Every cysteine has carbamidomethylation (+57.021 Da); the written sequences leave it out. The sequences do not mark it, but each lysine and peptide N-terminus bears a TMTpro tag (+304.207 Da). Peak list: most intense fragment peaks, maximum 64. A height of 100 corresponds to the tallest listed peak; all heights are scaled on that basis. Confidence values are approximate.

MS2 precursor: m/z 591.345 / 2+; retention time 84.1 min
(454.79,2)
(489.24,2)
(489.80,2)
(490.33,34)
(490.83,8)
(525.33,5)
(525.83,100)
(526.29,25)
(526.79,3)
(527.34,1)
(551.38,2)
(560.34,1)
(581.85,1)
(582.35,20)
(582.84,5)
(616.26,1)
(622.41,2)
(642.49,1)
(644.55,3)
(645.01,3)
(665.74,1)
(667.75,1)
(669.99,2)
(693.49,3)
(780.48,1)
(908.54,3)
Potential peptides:
* FVAASQAAL (prob. 90%)
Intensity explained: 12% | Bonds covered: 3 of 8 | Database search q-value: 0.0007 | Peptide ends: one end was not made by the enzyme | Order taken from the database: F1-A4, A7-L9
Annotated peaks: 489.24 y5, 582.35 p-18^2+, 693.49 b4, 780.48 b5, 908.54 b6

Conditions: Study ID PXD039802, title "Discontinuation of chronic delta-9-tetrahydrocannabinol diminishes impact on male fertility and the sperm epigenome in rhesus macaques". Sample origin: Macaca mulatta. Digestion enzyme: trypsin. These spectra were measured on Orbitrap Fusion. MS2 resolution: low (0.5 m/z tolerance).